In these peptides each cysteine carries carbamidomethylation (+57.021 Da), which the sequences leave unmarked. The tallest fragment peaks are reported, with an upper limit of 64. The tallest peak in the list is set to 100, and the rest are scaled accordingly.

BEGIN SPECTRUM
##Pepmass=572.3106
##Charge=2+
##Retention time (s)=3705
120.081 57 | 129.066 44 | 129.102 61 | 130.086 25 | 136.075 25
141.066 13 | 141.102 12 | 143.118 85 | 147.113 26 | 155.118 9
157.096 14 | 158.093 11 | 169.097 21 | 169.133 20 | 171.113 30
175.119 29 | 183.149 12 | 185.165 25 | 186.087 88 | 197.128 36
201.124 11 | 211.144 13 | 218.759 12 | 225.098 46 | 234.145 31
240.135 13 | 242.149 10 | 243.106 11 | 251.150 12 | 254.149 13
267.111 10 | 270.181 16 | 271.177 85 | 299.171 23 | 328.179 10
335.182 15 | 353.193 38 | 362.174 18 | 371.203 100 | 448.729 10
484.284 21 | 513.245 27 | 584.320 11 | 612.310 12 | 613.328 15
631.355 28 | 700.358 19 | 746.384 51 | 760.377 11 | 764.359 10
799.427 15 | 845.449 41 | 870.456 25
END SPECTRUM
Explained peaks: 147.113 = y1+ +K, 234.145 = y2+ +S, 371.203 = y3+ +H, 484.284 = y4+ +I, 631.355 = y5+ +F, 746.384 = y6+ +D, 845.449 = y7+ +V, 129.066 = b2+ +GA, 186.087 = b3+ +G, 299.171 = b4+ +L, 129.102 = y1-H2O+, 130.086 = y1-NH3+, 353.193 = y3-H2O+, 158.093 = a3+, 271.177 = a4+, 143.118 = int. GL-CO, 171.113 = int. GL, 225.098 = int. HS, 242.149 = int. AGL, 251.150 = int. IH, 270.181 = int. GLV, 513.245 = int. DFIH, 120.081 = imm F
Ranked matches:
1. GAGLVDFIHSK | 99%
Modified residues: none; Theoretical neutral mass: 1142.6084 Da; Error: -1.5 ppm; Bonds covered: 9 of 10; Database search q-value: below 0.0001; Protein's organism: Proteus mirabilis

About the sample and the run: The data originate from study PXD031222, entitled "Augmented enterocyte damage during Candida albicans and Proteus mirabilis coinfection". Species listed for the study: Candida albicans and Proteus mirabilis HI4320. The sample: strain: HI4320; medium: KBM cell culture medium; treatment: none (unconditioned medium); time: 5 h. For digestion, trypsin was used. The peptides were measured on Q Exactive HF.